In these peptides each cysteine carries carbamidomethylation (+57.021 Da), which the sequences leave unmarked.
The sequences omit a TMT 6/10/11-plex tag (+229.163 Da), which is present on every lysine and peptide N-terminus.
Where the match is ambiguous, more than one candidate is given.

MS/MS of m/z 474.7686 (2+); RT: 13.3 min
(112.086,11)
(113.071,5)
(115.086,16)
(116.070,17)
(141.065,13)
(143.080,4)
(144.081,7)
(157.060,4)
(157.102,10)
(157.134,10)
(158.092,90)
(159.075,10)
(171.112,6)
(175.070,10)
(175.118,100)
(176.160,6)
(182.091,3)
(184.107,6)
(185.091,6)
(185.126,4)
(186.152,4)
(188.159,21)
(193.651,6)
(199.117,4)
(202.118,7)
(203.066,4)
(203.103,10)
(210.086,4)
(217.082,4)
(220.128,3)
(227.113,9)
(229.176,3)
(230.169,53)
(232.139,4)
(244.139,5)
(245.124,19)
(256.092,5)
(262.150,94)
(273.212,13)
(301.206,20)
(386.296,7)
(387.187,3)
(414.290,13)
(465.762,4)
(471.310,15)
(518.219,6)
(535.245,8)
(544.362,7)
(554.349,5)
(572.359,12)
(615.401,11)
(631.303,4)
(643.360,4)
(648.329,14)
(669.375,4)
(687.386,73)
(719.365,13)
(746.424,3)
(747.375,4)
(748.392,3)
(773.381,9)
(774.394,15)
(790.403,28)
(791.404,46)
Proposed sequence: AIGTDSR
Confidence in the match: secure, 99%
Bonds covered: 6 of 6
Observed mass: 947.523 Da
Cleavage: one end was not made by the enzyme
Annotated peaks:
(112.086,11) = immonium R-NH3
(113.071,5) = n/a
(115.086,16) = n/a
(116.070,17) = n/a
(141.065,13) = internal GT-H2O
(143.080,4) = n/a
(144.081,7) = n/a
(157.060,4) = n/a
(157.102,10) = n/a
(157.134,10) = n/a
(158.092,90) = y1-NH3
(159.075,10) = internal GT
(171.112,6) = internal IG
(175.070,10) = internal DS-CO
(175.118,100) = y1
(176.160,6) = n/a
(182.091,3) = n/a
(184.107,6) = n/a
(185.091,6) = n/a
(185.126,4) = n/a
(186.152,4) = n/a
(188.159,21) = n/a
(193.651,6) = n/a
(199.117,4) = n/a
(202.118,7) = n/a
(203.066,4) = internal DS
(203.103,10) = n/a
(210.086,4) = n/a
(217.082,4) = internal TD
(220.128,3) = n/a
(227.113,9) = n/a
(229.176,3) = n/a
(230.169,53) = whole tag
(232.139,4) = n/a
(244.139,5) = y2-H2O
(245.124,19) = y2-NH3
(256.092,5) = n/a
(262.150,94) = y2
(273.212,13) = a1
(301.206,20) = b1
(386.296,7) = a2
(387.187,3) = internal IGTD
(414.290,13) = b2
(465.762,4) = prec-H2O++
(471.310,15) = b3
(518.219,6) = y5-NH3
(535.245,8) = y5
(544.362,7) = a4
(554.349,5) = b4-H2O
(572.359,12) = b4
(615.401,11) = n/a
(631.303,4) = y6-NH3
(643.360,4) = n/a
(648.329,14) = y6
(669.375,4) = b5-H2O
(687.386,73) = b5
(719.365,13) = n/a
(746.424,3) = n/a
(747.375,4) = n/a
(748.392,3) = n/a
(773.381,9) = n/a
(774.394,15) = n/a
(790.403,28) = n/a
(791.404,46) = n/a

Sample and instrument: Sample details: organism: Haematococcus pluvialis; material: extracellular vesicles from culture medium; treatment: high light (350 µmol/m2/s) and sodium acetate (45 mM) stress; extract: exosome protein extraction kit, tryptic peptides; method: TMT labelling, HPLC fractionation, LC-MS/MS. Peptides were produced with trypsin as the protease.